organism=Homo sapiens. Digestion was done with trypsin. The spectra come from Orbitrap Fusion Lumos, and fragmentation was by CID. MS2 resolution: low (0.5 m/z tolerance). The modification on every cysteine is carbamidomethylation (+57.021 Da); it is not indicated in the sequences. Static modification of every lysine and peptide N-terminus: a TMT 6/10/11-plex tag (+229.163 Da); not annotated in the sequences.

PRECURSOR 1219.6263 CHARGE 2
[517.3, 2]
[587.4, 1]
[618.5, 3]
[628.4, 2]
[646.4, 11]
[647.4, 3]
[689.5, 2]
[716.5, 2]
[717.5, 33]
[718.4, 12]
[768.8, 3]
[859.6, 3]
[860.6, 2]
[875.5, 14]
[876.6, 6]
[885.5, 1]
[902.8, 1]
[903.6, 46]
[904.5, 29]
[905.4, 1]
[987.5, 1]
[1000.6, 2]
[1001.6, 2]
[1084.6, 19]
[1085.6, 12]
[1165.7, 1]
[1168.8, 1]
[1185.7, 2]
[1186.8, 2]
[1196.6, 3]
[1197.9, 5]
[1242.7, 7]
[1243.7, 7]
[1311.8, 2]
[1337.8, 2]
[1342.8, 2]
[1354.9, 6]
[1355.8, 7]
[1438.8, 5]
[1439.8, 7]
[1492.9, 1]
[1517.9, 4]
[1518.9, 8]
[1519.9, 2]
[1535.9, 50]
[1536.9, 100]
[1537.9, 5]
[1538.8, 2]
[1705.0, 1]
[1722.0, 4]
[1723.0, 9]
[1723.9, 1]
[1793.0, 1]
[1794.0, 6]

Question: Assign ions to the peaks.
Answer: y5 = 587.4, y6 +E = 716.5, y10 = 1084.6, y11 +T = 1185.7, y12 +G = 1242.7, y14 +PV = 1438.8, y15 +P = 1535.9, y16 +W = 1722.0, b4 = 646.4, b5 +A = 717.5, b6 +W = 903.6, b7 +P = 1000.6, b9 +PV = 1196.6, b11 +GT = 1354.9, b15 = 1723.0, y15-H2O = 1517.9, y15-NH3 = 1518.9, b4-H2O = 628.4, b6-H2O = 885.5, a4 = 618.5, a6 = 875.5, b4 iso1 = 647.4, b5 iso1 = 718.4, b6 iso1 = 904.5, y10 iso1 = 1085.6, y12 iso1 = 1243.7, y15-NH3 iso1 = 1519.9, b15 iso1 = 1723.9

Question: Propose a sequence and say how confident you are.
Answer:
1) ISSEAWPPVGTPPSSESEPVR (confidence 0.99)

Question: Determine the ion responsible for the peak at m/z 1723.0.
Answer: Peak at m/z 1723.0, assigned b15: the first 15 residues (ISSEAWPPVGTPPSS), charge 1+.

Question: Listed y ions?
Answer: y5, y6, y10, y11, y12, y14, y15 and y16.

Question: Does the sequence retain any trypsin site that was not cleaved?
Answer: The peptide contains none.

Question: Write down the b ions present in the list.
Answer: b4, b5, b6, b7, b9, b11 and b15.